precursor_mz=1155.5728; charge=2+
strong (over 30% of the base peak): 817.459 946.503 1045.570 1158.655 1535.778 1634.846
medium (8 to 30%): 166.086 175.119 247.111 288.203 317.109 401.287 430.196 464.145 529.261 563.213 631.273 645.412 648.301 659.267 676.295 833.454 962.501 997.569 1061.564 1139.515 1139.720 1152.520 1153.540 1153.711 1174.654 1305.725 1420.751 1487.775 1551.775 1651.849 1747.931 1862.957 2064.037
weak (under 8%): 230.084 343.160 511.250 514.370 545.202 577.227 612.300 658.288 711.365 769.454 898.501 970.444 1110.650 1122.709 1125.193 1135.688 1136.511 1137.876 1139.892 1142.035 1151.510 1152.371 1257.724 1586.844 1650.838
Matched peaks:
y1+	175.119
b2+	247.111
y2+	288.203
int SND	317.109
int NDL	343.160
y3+	401.287
int SNDL	430.196
int M[+15.9949]SND	464.145
y4+	514.370
b5-H2O+	545.202
b5+	563.213
b6-CH4SO+	612.300
y5+	645.412
a6+	648.301
b6-H2O+	658.288
b6-NH3+	659.267
b6+	676.295
b7-CH4SO+	711.365
y7+	817.459
y8+	946.503
y9+	1045.570
y10+	1158.655
y11+	1305.725
y12+	1420.751
y13+	1535.778
y14+	1634.846
y15+	1747.931
y16+	1862.957
y18+	2064.037
Best hit: VM[+15.9949]SNDLVDDFIVEGDMLILR, 0.99
Mods: oxidation on M2
Calculated monoisotopic mass: 2309.1283 Da
Cleavages seen: 16 of 19
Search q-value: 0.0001
Measured neutral mass: 2309.131 Da

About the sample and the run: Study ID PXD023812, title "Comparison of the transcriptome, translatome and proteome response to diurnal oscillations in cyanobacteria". Taxon: Synechocystis sp. PCC 6803 substr. GT-I. Recorded for this sample: strain: PCC 6803 substrain GT-I; material: cells; medium: BG-11; setting: turbidostat photobioreactor, artificial day-night light regime, 7% CO2. The protein sample was treated with trypsin for digestion. Acquisition details: instrument Q Exactive HF, fragmentation HCD.